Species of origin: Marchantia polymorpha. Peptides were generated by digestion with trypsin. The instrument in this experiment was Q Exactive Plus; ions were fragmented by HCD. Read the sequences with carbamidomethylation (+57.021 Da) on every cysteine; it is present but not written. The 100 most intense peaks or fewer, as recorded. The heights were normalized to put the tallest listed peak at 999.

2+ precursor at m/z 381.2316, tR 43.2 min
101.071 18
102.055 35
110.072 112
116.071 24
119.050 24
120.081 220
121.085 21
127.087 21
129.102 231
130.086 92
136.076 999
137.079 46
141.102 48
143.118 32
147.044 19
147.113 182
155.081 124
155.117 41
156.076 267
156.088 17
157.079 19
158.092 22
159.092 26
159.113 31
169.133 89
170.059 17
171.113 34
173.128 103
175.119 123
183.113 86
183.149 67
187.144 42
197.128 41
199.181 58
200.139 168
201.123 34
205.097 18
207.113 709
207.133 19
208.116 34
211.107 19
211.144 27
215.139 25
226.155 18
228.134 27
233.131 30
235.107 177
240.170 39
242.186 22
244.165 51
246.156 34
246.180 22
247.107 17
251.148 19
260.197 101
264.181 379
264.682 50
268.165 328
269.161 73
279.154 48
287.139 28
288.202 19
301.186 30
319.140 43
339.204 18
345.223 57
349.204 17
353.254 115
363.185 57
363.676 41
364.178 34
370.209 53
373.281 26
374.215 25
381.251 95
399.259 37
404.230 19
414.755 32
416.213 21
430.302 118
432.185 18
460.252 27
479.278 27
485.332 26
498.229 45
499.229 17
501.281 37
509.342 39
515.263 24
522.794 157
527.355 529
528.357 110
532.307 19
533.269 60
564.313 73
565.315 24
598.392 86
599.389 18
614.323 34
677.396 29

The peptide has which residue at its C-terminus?
K, that is, lysine.

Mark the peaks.
| m/z | ion |
|---|---|
| 147.113 | y1 |
| 260.197 | y2 |
| 373.281 | y3 |
| 430.302 | y4 |
| 527.355 | y5 |
| 264.181 | y5^2 |
| 598.392 | y6 |
| 235.107 | b2 |
| 129.102 | y1-H2O |
| 130.086 | y1-NH3 |
| 242.186 | y2-H2O |
| 207.113 | a2 |
| 127.087 | int PG-CO |
| 143.118 | int GL-CO |
| 155.081 | int PG |
| 171.113 | int GL |
| 268.165 | int PGL |
| 339.204 | int APGL |
| 381.251 | int PGLL |
| 136.076 | imm. Y |
| 137.079 | imm. Y 13C |
| 208.116 | a2 13C |
| 264.682 | y5^2 13C |
| 528.357 | y5 13C |

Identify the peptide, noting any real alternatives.
YAPGLLK
Match probability: 0.99